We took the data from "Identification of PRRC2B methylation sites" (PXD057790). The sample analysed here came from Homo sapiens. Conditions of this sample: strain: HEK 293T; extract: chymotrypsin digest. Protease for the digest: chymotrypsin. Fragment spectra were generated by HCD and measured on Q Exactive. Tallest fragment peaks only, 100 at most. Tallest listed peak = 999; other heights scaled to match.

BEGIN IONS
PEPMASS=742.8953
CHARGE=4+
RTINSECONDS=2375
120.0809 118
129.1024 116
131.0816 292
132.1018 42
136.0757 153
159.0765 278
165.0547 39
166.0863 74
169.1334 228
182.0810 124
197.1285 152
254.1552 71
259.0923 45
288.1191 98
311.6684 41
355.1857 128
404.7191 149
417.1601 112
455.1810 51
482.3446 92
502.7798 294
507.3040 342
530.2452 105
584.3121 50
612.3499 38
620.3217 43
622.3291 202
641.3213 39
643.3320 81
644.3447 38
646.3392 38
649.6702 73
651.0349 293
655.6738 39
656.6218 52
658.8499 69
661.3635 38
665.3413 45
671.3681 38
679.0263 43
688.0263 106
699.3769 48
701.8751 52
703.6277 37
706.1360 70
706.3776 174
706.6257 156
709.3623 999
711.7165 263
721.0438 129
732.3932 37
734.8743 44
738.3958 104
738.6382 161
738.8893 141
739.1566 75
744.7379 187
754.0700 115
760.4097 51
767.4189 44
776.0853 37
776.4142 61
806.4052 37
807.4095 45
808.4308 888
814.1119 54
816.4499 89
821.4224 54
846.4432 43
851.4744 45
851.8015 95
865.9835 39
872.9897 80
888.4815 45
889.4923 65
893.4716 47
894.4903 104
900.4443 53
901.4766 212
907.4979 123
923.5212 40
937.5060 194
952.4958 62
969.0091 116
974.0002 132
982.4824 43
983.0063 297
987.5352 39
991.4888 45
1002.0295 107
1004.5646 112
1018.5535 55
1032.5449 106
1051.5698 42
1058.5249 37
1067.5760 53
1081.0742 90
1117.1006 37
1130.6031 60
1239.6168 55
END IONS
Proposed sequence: SAEELIYPDRRLETKYPVVSDGKRF
Estimated confidence: 0.99
Modifications: none
Calculated mass: 2967.5454 Da
Error: +2.2 ppm
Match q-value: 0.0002
Protein match: Procollagen-lysine,2-oxoglutarate 5-dioxygenase 1 (PLOD1, Q02809)
Location: 127-151
Species: Homo sapiens
Assigned peaks:
120.08 imm. F
131.08 a2+
136.08 imm. Y
159.08 b2+
166.09 y1+
169.13 internal-PV-CO
197.13 internal-PV
254.16 y4++
259.09 internal-EE
288.12 b3+
311.67 y5++
355.19 y6++
404.72 y7++
417.16 b4+
502.78 y9++
507.30 y4+
530.25 b5+
584.31 y10++
622.33 y5+
643.33 b6+
651.03 y16+++
655.67 b16+++
688.03 b17+++
709.36 y6+
721.04 b18+++
738.40 precursor-H2O++++
738.64 precursor-NH3++++
738.89 precursor-NH3++++ isotope
754.07 b19+++
767.42 internal-PDRRLE
776.09 y19+++
776.41 y19+++ isotope
808.43 y7+
821.42 b21+++
851.47 y21+++
851.80 y21+++ isotope
889.49 y8-H2O+
894.49 y22+++
901.48 b15++
907.50 y8+
937.51 y23+++
974.00 b16-H2O++
983.01 b16++
987.54 y9-NH3+
1081.07 b18++
1130.60 b19++